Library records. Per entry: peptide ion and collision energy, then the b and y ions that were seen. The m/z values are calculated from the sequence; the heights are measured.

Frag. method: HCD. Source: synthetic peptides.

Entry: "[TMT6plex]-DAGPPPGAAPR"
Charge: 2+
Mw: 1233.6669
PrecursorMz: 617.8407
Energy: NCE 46
x: [175.119,272.172,345.197,416.234,473.256,568.320,570.308,665.373,762.426,819.447,821.435,890.484,892.473]
abundance: [37,24,54,21,100,18,25,14,13,8,12,47,14]
assignment: ["y1","y2","b1","b2","b3","y6","b4","y7","y8","y9","b7","y10","b8"]

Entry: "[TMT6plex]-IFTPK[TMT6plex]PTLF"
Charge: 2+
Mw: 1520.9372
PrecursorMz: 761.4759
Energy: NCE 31
x: [279.170,343.254,466.294,477.271,490.323,516.818,523.344,571.871,591.370,622.394,678.936,834.529,931.581,1032.629,1045.681,1179.698]
abundance: [4,100,2,15,50,1,95,3,65,60,81,4,54,20,8,37]
assignment: ["y2","b1","y6 2+","y4","b2","y7 2+","b5 2+","b6 2+","b3","b7 2+","b8 2+","y5","y6","y7","b5","y8"]

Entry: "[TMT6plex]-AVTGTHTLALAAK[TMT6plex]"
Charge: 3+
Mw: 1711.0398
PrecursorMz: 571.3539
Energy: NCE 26
x: [376.276,398.729,447.313,449.253,505.795,518.350,541.314,558.345,597.856,631.434,633.374,659.393,668.893,702.471,796.451,815.555,916.603]
abundance: [17,15,38,49,31,51,100,2,38,37,21,9,6,31,3,14,6]
assignment: ["y1","b6 2+","y2","b7 2+","b8 2+","y3","b9 2+","b4","b10 2+","y4","b11 2+","b5","b12 2+","y5","b6","y6","y7"]

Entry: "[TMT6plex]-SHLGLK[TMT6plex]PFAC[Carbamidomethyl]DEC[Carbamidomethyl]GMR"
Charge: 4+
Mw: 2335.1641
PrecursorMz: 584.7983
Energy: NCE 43
x: [175.119,227.634,284.176,306.159,312.687,317.202,363.181,365.574,369.229,454.261,523.212,547.858,567.345,596.384,624.367,652.254,669.919,737.451,767.281,885.420,927.312,998.349,1145.417,1242.470]
abundance: [23,17,8,3,46,28,15,24,4,100,24,38,12,2,22,27,4,6,13,3,9,9,5,8]
assignment: ["y1","b2 2+","b3 2+","y2","b4 2+","b1","y3","b6 3+","b5 2+","b2","y4","b6 2+","b3","b7 2+","b4","y5","b8 2+","b5","y6","y13 2+","y7","y8","y9","y10"]

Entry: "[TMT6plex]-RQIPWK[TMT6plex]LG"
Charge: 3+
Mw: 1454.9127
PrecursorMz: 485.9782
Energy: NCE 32
x: [189.123,193.639,257.669,314.211,362.737,386.271,415.260,455.777,514.330,546.381,627.414,634.406,732.461,829.513,910.546,1070.656]
abundance: [29,12,78,52,35,29,68,29,14,100,26,38,46,89,6,3]
assignment: ["y2","b1 2+","b2 2+","b3 2+","b4 2+","b1","y5 2+","b5 2+","b2","y3","b3","b6 2+","y4","y5","b5","y7"]

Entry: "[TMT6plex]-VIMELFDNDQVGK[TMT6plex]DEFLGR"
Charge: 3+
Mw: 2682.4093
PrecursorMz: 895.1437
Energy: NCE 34
x: [175.119,232.140,329.239,345.224,442.323,492.293,573.363,575.825,621.336,625.359,689.388,702.406,736.362,746.901,803.923,815.490,934.971,962.558,991.513,1032.048,1056.034,1077.585,1121.554,1150.642,1170.103,1178.096,1226.645,1255.156,1306.655]
abundance: [23,9,82,15,56,22,29,16,79,18,100,70,9,9,97,56,8,17,25,43,18,37,20,27,18,42,5,19,30]
assignment: ["y1","y2","b1","y3","b2","y4","b3","y8 2+","y5","y9 2+","y10 2+","b4","y6","y11 2+","y12 2+","b5","y14 2+","b6","y15 2+","b14 2+","y16 2+","b7","y17 2+","y8","b16 2+","y18 2+","b17 2+","b18 2+","b9"]

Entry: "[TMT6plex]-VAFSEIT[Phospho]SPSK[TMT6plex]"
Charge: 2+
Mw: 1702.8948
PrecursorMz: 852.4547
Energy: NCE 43
x: [329.239,376.276,400.276,463.308,547.344,560.361,634.376,647.393,763.419,876.503]
abundance: [100,73,95,12,36,64,30,25,43,8]
assignment: ["b1","y1","b2","y2","b3","y3","b4","y4","b5","b6"]

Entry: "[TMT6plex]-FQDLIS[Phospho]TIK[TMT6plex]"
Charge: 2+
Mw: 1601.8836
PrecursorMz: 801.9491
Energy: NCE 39
x: [376.276,377.239,489.360,505.297,590.407,620.324,733.408,846.492]
abundance: [56,32,13,19,15,100,33,18]
assignment: ["y1","b1","y2","b2","y3","b3","b4","b5"]

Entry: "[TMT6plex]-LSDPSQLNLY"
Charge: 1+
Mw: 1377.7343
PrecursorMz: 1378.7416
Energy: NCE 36
x: [343.254,430.286,545.313,642.366,729.398,857.457,970.541,1084.584]
abundance: [14,11,100,3,8,17,6,8]
assignment: ["b1","b2","b3","b4","b5","b6","b7","b8"]

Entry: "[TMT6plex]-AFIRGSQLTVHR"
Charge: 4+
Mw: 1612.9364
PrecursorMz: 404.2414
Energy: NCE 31
x: [156.593,175.119,206.127,256.651,301.207,312.178,359.234,377.222,387.745,411.246,431.261,448.276,480.616,495.290,512.294,527.299,551.832,561.360,602.356,625.378,651.890,657.375,989.573]
abundance: [6,32,4,2,8,34,2,1,3,41,20,10,1,100,34,1,17,2,10,3,1,1,2]
assignment: ["y2 2+","y1","y3 2+","y4 2+","b1","y2","b4 2+","y6 2+","b5 2+","y3","b6 2+","b2","b11 3+","b7 2+","y4","y9 2+","b8 2+","b3","b9 2+","y5","b10 2+","y11 2+","b7"]